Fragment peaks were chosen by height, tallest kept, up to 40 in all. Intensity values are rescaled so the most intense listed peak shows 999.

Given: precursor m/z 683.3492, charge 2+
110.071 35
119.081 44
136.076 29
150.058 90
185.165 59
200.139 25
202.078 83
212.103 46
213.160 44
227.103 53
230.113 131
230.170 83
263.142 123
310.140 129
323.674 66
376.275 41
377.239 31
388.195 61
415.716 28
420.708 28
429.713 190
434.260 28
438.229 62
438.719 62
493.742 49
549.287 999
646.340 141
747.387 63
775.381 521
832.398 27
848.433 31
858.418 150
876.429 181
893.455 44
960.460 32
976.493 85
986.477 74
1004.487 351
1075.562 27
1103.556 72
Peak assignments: 150.058 (y1) | 185.165 (int(VL-28)) | 212.103 (int(TQ-18)) | 213.160 (int(VL)) | 227.103 (int(PE)) | 230.113 (int(TQ)) | 230.170 (whole tag) | 263.142 (y2) | 377.239 (b1) | 434.260 (b2) | 549.287 (b3) | 646.340 (b4) | 747.387 (a5) | 775.381 (b5) | 848.433 (a6) | 858.418 (b6-18) | 876.429 (b6) | 976.493 (a7) | 986.477 (b7-18) | 1004.487 (b7) | 1075.562 (a8) | 1103.556 (b8)
Best candidate: (tmt)-FGDPETQVLM
Estimated confidence: 99%
Formula: C58[13C]4H97N12[15N]O19S
Monoisotopic mass: 1364.6849 Da
Explained intensity: 77%
Cleavages seen: 9 of 9
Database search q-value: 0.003
Residues the ladder does not order: none

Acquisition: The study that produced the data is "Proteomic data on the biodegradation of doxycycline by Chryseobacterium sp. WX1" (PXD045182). The biological source of the sample is Chryseobacterium sp. P567. Recorded for this sample: strain: WX1; material: cells; time: 24 h; medium: doxycycline degradation medium. Protease: trypsin. Instrument used: Orbitrap Exploris 480. Fragmentation used: HCD.